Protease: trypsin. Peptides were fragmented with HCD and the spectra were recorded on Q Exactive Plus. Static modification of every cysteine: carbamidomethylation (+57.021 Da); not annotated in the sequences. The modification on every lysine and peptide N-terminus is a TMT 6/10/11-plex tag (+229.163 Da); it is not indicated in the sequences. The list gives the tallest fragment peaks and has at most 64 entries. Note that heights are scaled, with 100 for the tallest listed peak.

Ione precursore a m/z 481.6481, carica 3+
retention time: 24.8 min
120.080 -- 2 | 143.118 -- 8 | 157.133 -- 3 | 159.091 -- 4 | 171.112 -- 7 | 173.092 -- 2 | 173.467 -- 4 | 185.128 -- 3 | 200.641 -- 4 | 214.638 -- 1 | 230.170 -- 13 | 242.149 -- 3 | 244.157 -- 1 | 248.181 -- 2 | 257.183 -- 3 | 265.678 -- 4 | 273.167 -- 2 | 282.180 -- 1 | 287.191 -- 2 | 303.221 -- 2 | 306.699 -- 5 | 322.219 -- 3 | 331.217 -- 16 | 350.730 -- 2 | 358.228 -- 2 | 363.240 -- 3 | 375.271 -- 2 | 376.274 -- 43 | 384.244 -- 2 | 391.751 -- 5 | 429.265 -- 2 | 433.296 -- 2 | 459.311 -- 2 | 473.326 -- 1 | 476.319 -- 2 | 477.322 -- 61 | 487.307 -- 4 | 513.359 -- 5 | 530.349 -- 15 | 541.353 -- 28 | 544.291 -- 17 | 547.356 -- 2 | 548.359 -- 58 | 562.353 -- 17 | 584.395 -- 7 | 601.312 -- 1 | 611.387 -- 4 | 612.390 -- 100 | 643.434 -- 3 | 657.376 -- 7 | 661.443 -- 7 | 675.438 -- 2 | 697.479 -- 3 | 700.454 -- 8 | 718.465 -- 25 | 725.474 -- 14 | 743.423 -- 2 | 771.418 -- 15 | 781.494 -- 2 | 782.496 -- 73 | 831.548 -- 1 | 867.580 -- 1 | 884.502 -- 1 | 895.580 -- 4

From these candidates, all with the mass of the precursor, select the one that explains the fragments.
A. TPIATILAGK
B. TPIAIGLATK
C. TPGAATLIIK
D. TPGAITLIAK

Choice B (TPIAIGLATK).

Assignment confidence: very strong
Fragment matches: 143.118 [internal IG-CO], 157.133 [internal IA-CO], 171.112 [internal IG], 173.092 [internal AT], 185.128 [internal IA], 230.170 [whole tag], 242.149 [internal AIG], 265.678 [y3-H2O^2+], 282.180 [internal PIA], 303.221 [a1], 322.219 [y4-H2O^2+], 331.217 [b1], 350.730 [y5-H2O^2+], 376.274 [y1], 459.311 [y2-H2O], 477.322 [y2], 513.359 [a3], 530.349 [y3-H2O], 541.353 [b3], 548.359 [y3], 584.395 [a4], 612.390 [b4], 643.434 [y4-H2O], 661.443 [y4], 697.479 [a5], 700.454 [y5-H2O], 718.465 [y5], 725.474 [b5], 782.496 [b6], 831.548 [y6], 867.580 [a7], 895.580 [b7]